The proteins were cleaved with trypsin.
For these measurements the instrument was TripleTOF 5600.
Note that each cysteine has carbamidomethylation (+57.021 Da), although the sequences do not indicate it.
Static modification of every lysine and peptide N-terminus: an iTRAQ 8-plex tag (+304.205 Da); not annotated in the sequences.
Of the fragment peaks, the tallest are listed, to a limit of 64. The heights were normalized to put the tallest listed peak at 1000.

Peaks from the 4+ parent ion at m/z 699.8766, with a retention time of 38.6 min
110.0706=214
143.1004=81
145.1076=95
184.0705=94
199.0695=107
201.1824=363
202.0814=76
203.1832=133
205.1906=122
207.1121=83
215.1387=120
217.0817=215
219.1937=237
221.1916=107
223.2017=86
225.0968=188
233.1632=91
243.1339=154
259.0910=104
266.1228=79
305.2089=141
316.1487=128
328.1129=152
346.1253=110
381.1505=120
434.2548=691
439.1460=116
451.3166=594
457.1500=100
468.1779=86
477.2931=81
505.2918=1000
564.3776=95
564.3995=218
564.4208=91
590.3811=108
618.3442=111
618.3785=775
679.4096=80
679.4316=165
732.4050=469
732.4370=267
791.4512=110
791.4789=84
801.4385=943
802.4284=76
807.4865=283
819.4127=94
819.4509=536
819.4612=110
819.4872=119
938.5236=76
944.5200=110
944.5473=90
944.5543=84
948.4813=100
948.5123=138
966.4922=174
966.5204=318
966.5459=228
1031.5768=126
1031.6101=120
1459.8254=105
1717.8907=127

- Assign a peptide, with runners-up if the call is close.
  EALNSFIEESEVLSHQDIK
Conf.: very high

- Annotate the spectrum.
  110.07 -> imm H, 184.07 -> internal NS-H2O, 199.07 -> internal ES-H2O, 202.08 -> internal NS, 215.14 -> internal IE-CO, 217.08 -> internal ES, 225.10 -> internal SH, 243.13 -> internal IE, 259.09 -> internal EE, 266.12 -> internal HQ, 316.15 -> internal SEV, 328.11 -> internal EES-H2O, 346.13 -> internal EES, 381.15 -> internal HQD, 434.25 -> b1, 451.32 -> y1, 477.29 -> a2, 505.29 -> b2, 564.40 -> y2, 590.38 -> a3, 618.38 -> b3, 679.43 -> y3, 791.45 -> a5, 801.44 -> b5-H2O, 802.43 -> b5-NH3, 807.49 -> y4, 819.45 -> b5, 938.52 -> a6, 944.55 -> y5, 948.51 -> b6-H2O, 966.52 -> b6, 1031.58 -> y6, 1717.89 -> y12